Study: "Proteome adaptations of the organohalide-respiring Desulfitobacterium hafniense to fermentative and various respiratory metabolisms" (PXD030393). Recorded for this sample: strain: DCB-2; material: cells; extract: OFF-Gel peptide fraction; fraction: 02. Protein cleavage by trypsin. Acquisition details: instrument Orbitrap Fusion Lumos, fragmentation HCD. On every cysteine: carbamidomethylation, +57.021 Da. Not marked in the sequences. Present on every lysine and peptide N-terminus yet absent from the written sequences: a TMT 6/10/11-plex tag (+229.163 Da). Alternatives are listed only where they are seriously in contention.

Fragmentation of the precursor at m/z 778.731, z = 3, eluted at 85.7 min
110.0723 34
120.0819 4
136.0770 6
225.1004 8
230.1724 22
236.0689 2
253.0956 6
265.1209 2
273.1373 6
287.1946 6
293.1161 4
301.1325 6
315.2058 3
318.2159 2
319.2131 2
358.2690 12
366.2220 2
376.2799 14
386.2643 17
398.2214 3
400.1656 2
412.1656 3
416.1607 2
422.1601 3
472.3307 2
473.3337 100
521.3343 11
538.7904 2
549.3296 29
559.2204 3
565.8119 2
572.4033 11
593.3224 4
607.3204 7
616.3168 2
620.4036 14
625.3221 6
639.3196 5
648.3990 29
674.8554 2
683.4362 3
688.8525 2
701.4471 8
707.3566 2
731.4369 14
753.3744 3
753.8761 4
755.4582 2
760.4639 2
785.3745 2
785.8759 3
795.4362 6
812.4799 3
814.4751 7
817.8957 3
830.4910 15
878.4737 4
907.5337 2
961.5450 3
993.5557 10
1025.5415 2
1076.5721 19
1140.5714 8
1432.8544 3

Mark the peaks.
376.28 -> y1 +K, 473.33 -> y2 +P, 572.40 -> y3 +V, 701.45 -> y4 +E, 830.49 -> y5 +E, 993.56 -> y6 +Y, 565.81 -> y7^2 +H, 287.19 -> b1 +G, 386.26 -> b2 +V, 549.33 -> b3 +Y, 648.40 -> b4 +V, 795.44 -> b5 +M[+15.9949], 683.44 -> y4-H2O, 812.48 -> y5-H2O, 731.44 -> b5-CH4SO, 878.47 -> b6-CH4SO, 1025.54 -> b7-CH4SO, 1140.57 -> b8-CH4SO, 358.27 -> a2, 521.33 -> a3, 620.40 -> a4, 225.10 -> int DH-CO, 253.10 -> int DH, 265.12 -> int YE-CO, 273.14 -> int HY-CO, 293.12 -> int YE, 301.13 -> int HY, 400.17 -> int FDH, 416.16 -> int DHY, 422.16 -> int YEE, 559.22 -> int HYEE, 110.07 -> immonium H, 120.08 -> immonium F, 136.08 -> immonium Y, 230.17 -> cleaved tag

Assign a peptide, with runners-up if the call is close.
GVYVM[+15.9949]M[+15.9949]FDHYEEVPK (0.99)

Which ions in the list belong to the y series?
y1, y2, y3, y4, y5, y6 and y7.

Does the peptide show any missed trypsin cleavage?
Zero.